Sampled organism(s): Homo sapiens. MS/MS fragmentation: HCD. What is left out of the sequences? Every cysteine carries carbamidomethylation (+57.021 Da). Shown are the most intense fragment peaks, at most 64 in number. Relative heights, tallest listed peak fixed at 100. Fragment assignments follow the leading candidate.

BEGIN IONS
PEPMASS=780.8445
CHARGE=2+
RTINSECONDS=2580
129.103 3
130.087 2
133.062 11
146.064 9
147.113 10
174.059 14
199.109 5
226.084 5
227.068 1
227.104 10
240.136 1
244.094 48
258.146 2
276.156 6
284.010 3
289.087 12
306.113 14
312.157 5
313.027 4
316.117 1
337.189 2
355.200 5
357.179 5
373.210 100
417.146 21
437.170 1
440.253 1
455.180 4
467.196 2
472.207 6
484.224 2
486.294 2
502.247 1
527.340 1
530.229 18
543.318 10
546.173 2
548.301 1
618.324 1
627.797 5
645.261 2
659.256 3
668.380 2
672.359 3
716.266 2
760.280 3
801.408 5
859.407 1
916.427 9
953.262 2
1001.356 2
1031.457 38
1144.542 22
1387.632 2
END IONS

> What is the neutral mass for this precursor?
Subtract 1.00728 from the m/z and multiply the result by 2: 1559.674 Da.

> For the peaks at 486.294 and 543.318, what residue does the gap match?
gap=57.024; residue=glycine (G); residue mass=57.021

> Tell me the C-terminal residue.
Residue: lysine (K).

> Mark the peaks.
ion	m/z
y1 +K	147.113
y2 +E	276.156
y3 +P	373.210
y4 +L	486.294
y5 +G	543.318
y6 +E	672.359
y7 +E	801.408
y8 +D	916.427
y9 +D	1031.457
y10 +L	1144.542
y12 +DQ	1387.632
b1 +(+42.01)-M	174.059
b2 +D	289.087
b3 +Q	417.146
b4 +L	530.229
b5 +D	645.261
b6 +D	760.280
y1-H2O	129.103
y1-NH3	130.087
y2-H2O	258.146
y3-H2O	355.200
y11-H2O^2+	627.797
b8-NH3	1001.356
a1	146.064
internal-PE-CO	199.109
internal-PE	227.104
internal-DQ	244.094
internal-EEG	316.117
internal-DQL	357.179
internal-DQLD	472.207

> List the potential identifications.
(+42.01)-MDQLDDEEGLPEK
Posterior probability: 99%

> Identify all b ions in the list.
b1, b2, b3, b4, b5 and b6.

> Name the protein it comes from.
Non-POU domain-containing octamer-binding protein (NONO, Q15233), residues 227 to 239.

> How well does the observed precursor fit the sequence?
m/z calculated: 780.8403. Resulting error: +5.3 ppm.

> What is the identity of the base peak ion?
You are looking at y3 at m/z 373.210, which corresponds to the last 3 residues (PEK), charge 1+.